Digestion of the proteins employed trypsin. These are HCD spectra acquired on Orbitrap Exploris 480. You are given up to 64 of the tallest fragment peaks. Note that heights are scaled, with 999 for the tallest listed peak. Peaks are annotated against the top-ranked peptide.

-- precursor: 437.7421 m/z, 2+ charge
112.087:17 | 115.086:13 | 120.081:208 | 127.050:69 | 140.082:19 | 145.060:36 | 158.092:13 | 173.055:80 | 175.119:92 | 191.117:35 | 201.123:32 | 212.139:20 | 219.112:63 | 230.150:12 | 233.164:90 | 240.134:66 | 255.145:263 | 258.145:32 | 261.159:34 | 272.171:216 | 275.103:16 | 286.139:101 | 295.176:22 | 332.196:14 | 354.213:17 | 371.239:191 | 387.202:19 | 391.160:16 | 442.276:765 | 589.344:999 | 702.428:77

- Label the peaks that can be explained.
  y1 +R (175.119), y2 +P (272.171), y3 +V (371.239), y4 +A (442.276), y5 +F (589.344), y5^2+ (295.176), y6 +I (702.428), b2 +GD (173.055), b3 +I (286.139), y1-NH3 (158.092), y2-NH3 (255.145), y3-NH3 (354.213), a2 (145.060), a3 (258.145), internal FA-CO (191.117), internal FA (219.112), internal IF-CO (233.164), internal IF (261.159), internal IFA (332.196), imm R-NH3 (112.087), imm F (120.081)

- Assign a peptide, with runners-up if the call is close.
  GDIFAVPR [99%]

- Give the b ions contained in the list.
  b2 and b3.

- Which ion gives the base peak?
  Assignment for m/z 589.344: y5, i.e. the last 5 residues (FAVPR), charge 1+.

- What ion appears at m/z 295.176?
  m/z 295.176 corresponds to y5^2+, i.e. the last 5 residues (FAVPR), charge 2+.

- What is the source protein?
  Vicilin-like seed storage protein At2g18540 isoform X1 (LOC107896407, A0A1U8IG12, Gossypium hirsutum), residues 343 to 350; the same sequence is also encoded elsewhere (other genes: 10).